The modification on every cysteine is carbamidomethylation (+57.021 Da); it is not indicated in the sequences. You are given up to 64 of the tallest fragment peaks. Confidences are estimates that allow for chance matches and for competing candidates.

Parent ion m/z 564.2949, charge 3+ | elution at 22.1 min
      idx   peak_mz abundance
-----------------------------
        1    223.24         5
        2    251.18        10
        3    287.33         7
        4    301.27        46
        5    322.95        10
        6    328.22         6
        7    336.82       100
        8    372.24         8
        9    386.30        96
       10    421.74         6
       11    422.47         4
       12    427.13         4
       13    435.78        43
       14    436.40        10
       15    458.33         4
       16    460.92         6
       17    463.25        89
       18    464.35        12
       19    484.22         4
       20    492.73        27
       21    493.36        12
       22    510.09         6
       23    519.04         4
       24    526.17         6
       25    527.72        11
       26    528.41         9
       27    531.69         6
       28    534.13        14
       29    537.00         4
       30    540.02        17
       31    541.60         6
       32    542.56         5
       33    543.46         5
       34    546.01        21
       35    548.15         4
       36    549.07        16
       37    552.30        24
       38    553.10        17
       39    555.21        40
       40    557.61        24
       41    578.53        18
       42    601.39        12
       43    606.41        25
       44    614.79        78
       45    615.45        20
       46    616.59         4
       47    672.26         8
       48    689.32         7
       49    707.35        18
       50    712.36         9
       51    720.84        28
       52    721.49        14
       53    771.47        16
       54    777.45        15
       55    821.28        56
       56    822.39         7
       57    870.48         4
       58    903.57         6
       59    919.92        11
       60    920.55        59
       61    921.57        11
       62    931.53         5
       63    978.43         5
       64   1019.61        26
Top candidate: HIVNHAVVNEDPNAR[Label:13C(6)], very strong
PTMs: a heavy SILAC label on R15; Molecular formula: C65[13C]6H113N25O23; Calculated mass: 1689.8642 Da; Mass error: -0.8 ppm; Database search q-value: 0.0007; Source protein: Kinesin family member 13B (Kif13b, A0A286YCV9); Protein positions: 352-366; Organism: Mus musculus; Measured neutral mass: 1689.863 Da; Order not shown by the fragments: V3-H5, P12-R15
Peak identities: 223.24 is a2, 251.18 is b2, 301.27 is b5++, 336.82 is b6++, 372.24 is b10+++, 386.30 is b7++, 435.78 is b8++, 460.92 is y8++, 463.25 is y4, 492.73 is b9++, 546.01 is y10++, 557.61 is b10++, 578.53 is y5, 601.39 is b5, 614.79 is b11++ or y11++, 672.26 is b6, 689.32 is y6-H2O, 707.35 is y6, 720.84 is y13++ or b13++, 771.47 is b7, 777.45 is y14++, 821.28 is y7, 822.39 is y7 iso1, 870.48 is b8, 920.55 is y8, 921.57 is y8 iso1, 1019.61 is y9

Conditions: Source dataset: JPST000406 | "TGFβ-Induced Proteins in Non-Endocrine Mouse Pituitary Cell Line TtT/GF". Sample origin: Mus musculus. Conditions of this sample: strain: TtT/GF; material: cultured cells; silac mix: vehicle (light) and SB431542 TGFβ receptor I inhibitor (heavy); fraction: fraction 11. Proteolytic enzyme: trypsin. The measurements were made on LTQ Orbitrap. Fragment m/z values are accurate only to about 0.5.